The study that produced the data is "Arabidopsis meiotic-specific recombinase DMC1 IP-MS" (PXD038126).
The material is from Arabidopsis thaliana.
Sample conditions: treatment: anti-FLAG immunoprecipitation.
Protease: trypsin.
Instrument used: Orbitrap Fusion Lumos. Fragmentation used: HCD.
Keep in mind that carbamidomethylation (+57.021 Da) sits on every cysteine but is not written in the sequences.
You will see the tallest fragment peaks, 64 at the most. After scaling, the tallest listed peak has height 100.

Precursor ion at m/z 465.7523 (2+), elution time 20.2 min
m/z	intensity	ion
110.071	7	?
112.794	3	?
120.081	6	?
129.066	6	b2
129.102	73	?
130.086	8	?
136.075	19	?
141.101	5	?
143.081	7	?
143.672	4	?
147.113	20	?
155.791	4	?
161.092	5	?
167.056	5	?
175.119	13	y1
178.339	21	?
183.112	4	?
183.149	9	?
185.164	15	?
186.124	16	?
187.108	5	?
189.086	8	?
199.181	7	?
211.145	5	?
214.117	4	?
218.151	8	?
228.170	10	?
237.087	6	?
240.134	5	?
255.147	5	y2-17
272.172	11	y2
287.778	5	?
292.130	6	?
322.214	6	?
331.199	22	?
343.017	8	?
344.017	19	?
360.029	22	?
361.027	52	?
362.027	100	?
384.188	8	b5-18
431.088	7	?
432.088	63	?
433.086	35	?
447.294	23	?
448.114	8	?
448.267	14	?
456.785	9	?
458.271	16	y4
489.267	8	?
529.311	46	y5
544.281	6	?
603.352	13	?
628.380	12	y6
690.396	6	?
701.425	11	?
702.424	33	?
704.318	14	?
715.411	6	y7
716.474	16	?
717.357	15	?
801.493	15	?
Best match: AGSSVASVPR [probable]
Modified residues: none
Mass error: -3.2 ppm
Bonds covered: 7 of 9
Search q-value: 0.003
Measured neutral mass: 929.490 Da